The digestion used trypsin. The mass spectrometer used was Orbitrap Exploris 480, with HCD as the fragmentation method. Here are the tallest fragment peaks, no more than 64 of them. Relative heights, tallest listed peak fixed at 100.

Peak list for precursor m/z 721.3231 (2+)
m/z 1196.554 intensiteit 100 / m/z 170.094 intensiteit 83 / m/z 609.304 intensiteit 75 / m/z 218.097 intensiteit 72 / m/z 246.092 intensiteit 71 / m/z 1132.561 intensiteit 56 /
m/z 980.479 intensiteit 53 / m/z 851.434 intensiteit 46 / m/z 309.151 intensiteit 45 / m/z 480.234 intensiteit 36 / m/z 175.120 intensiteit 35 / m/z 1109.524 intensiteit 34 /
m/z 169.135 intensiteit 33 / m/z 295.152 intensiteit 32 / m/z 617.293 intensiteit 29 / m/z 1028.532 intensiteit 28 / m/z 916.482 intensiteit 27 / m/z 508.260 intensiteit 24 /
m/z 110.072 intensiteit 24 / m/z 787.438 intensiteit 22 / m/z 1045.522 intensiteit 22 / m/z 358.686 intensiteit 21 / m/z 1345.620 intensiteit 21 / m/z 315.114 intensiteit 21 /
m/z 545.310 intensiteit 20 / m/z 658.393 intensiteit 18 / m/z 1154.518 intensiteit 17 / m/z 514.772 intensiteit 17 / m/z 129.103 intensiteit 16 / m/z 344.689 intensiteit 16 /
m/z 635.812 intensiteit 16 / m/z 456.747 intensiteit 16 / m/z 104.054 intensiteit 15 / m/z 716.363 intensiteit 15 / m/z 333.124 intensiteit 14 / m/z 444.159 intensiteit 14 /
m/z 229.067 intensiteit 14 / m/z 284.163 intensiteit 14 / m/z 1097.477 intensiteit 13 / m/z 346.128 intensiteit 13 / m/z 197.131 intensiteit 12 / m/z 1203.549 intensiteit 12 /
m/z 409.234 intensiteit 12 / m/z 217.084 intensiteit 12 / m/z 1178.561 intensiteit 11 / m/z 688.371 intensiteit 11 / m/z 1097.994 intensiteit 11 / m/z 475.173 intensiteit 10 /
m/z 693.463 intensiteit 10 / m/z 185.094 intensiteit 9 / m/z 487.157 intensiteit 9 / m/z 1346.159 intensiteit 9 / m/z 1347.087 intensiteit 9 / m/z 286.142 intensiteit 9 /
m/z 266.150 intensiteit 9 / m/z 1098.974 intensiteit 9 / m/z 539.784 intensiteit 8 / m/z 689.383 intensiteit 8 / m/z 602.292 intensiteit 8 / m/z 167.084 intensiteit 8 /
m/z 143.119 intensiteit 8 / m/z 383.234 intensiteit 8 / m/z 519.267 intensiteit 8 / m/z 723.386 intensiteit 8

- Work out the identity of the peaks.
  175.120 [y1]; 508.260 [y4]; 609.304 [y5]; 851.434 [y7]; 980.479 [y8]; 1109.524 [y9]; 1196.554 [y10]; 246.092 [b2]; 333.124 [b3]; 545.310 [y5-CH4SO]; 658.393 [y6-CH4SO]; 787.438 [y7-CH4SO]; 916.482 [y8-CH4SO]; 1045.522 [y9-CH4SO]; 1132.561 [y10-CH4SO]; 229.067 [b2-NH3]; 315.114 [b3-H2O]; 444.159 [b4-H2O]; 218.097 [a2]; 346.128 [internal-SEE]; 475.173 [internal-SEEE]; 104.054 [Imm-M]

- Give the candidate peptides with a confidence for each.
    NMSEEEITSM(ox)VR (99%)

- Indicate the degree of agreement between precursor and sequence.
  The deviation from the calculated m/z of 721.3185 is +6.4 ppm.

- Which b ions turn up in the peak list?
  b2 and b3.